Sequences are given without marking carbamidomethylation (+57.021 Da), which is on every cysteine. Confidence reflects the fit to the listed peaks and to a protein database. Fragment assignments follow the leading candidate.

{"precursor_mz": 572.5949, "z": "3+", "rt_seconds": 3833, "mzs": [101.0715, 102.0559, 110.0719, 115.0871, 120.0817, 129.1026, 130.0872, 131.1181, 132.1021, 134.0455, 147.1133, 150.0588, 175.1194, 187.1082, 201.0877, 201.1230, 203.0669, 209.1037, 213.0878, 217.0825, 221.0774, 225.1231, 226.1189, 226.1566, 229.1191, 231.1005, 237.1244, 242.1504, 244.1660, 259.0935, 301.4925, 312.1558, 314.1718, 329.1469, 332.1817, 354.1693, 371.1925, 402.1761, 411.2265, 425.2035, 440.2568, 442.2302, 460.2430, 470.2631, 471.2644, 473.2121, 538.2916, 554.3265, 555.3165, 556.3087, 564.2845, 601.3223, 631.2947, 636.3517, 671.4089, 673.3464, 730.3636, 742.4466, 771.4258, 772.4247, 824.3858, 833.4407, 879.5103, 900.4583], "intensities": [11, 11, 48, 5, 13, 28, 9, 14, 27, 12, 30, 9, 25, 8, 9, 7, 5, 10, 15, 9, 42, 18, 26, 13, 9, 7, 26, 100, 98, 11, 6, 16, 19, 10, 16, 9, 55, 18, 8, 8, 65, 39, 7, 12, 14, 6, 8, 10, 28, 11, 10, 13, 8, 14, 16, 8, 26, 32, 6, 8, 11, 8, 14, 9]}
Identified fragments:
Imm-Q	101.07
Imm-E	102.06
y1-H2O	129.10
y1-NH3	130.09
y1	147.11
y2-H2O	226.16
y2	244.17
y5	601.32
y6	730.36
Best hit: ANENESQNVEELDPK
Assignment confidence: 90%
Modified residues: none
Chemical formula: C69H110N20O31
Error: -1.0 ppm
Explained intensity: 20%
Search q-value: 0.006
Species: Gallus gallus
Residues the ladder does not order: A1-V9, E11-D13
Likely co-fragmented peptide: TYHALSNLPK/2 at m/z 572.31, with b3 402.18, b4 473.21, y6 671.41, y7 742.45, y8 879.51, b8 900.46

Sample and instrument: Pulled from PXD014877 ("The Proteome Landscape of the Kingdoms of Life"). Recorded for this sample: organism: Gallus gallus; fraction: high-pH fraction 7. The digestion used trypsin. The peptide ions were fragmented by HCD; the mass spectrometer was Q Exactive.